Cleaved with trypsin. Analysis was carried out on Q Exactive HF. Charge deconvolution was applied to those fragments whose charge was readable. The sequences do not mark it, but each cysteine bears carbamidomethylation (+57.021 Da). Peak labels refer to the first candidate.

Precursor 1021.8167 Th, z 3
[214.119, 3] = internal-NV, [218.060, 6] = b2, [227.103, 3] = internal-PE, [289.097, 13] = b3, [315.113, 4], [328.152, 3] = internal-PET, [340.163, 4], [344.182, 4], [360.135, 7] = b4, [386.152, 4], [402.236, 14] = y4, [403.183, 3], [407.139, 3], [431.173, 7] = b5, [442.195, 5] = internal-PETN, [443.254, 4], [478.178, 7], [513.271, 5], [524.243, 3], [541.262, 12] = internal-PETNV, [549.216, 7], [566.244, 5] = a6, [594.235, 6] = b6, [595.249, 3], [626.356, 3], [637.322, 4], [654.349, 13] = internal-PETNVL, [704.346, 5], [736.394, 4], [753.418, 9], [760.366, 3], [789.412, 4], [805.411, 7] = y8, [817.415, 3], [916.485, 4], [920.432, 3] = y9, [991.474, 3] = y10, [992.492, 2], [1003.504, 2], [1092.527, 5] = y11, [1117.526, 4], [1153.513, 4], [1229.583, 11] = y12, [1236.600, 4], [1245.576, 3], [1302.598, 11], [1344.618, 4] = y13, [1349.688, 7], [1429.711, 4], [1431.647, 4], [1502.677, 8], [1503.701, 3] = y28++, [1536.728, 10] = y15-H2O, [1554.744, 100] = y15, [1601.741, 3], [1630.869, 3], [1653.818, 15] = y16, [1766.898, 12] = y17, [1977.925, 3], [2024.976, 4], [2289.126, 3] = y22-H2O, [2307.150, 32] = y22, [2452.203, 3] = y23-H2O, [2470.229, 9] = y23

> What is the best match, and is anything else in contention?
- GCAAAYYPETNVLVPLDHTADTSNTPASK - 99%

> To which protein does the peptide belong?
Formate dehydrogenase H (fdhF, A0ABY3Z8J0), residues 721 to 749.

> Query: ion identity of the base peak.
The ion observed at m/z 1554.744 is y15. It represents the last 15 residues (PLDHTADTSNTPASK), charge 1+.

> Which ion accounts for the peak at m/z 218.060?
The annotation at m/z 218.060 is b2, which stands for the first 2 residues (GC), charge 1+.

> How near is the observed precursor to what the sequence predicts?
The m/z should be 1021.8170 in theory, so the error is -0.3 ppm.